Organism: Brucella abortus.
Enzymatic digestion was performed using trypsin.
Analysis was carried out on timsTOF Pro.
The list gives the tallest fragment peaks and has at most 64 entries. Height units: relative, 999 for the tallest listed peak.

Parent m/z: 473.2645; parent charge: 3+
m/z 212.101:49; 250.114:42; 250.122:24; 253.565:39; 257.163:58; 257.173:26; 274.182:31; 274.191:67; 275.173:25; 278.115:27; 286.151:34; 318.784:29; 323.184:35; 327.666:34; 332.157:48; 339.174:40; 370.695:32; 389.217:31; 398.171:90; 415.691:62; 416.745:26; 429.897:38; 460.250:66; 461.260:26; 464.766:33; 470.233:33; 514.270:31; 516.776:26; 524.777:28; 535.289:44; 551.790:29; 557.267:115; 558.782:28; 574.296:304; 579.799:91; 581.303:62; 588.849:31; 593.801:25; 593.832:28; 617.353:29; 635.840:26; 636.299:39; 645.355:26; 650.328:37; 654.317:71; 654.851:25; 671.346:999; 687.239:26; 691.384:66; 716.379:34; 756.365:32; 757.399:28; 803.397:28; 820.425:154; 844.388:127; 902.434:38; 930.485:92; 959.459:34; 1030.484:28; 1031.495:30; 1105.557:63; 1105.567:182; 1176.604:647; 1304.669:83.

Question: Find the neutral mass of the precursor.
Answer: The m/z less the proton mass (1.00728), all multiplied by 3, is 1416.772 Da.

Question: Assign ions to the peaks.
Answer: y(3) +AGK 275.173; y(5) +PY 535.289; y(6) +R 691.384; y(7) +E 820.425; y(8) 2+ +V 460.250; y(9) 2+ +E 524.777; y(10) +G 1105.567; y(11) +A 1176.604; y(3)-H2O 257.163; y(7)-NH3 803.397; y(11)-H2O 2+ 579.799

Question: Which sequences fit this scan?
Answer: LKAGEVERPYAGK - 99%

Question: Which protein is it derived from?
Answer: Ornithine carbamoyltransferase (argF, Q57F56), residues 35 to 47.

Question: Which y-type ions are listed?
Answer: y3, y5, y6, y7, y8, y9, y10 and y11.

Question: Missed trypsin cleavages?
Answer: 1, namely after K2.